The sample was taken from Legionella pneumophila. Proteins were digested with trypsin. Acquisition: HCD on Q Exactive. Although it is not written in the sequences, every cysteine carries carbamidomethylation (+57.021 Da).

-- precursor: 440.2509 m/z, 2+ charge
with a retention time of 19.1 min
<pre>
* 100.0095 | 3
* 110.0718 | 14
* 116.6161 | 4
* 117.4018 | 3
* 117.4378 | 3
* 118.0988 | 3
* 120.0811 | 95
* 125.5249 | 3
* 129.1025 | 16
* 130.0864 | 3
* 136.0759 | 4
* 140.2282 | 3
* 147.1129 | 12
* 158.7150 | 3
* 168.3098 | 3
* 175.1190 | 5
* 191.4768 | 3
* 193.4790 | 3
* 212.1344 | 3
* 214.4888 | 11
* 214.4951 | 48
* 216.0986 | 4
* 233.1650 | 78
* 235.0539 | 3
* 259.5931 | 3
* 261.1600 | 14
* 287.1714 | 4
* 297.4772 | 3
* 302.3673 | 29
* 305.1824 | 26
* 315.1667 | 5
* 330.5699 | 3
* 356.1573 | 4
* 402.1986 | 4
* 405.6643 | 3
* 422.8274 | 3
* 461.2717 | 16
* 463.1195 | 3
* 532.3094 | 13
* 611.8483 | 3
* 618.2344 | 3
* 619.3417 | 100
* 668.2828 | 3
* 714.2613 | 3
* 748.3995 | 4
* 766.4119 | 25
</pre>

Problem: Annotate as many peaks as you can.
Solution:
y1	147.11
y3	305.18
y5	461.27
y6	532.31
y7	619.34
y8	766.41
b2	261.16
y1-H2O	129.10
y1-NH3	130.09
y3-H2O	287.17
y8-H2O	748.40
a2	233.17
SAG internal	216.10
SAGV internal	315.17
immonium F	120.08

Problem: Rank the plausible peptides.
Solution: LFSAGVSAK (prob. 0.99)

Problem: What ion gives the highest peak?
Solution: The peak at m/z 619.3417 is assigned to y7, which represents the last 7 residues (SAGVSAK), charge 1+.

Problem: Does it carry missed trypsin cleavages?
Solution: Count: 0.

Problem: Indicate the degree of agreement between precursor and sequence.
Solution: The calculated m/z is 440.2504, so the error is +1.2 ppm.

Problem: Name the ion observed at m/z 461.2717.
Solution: Ion: y5. m/z: 461.2717. Corresponds to the last 5 residues (GVSAK), charge 1+.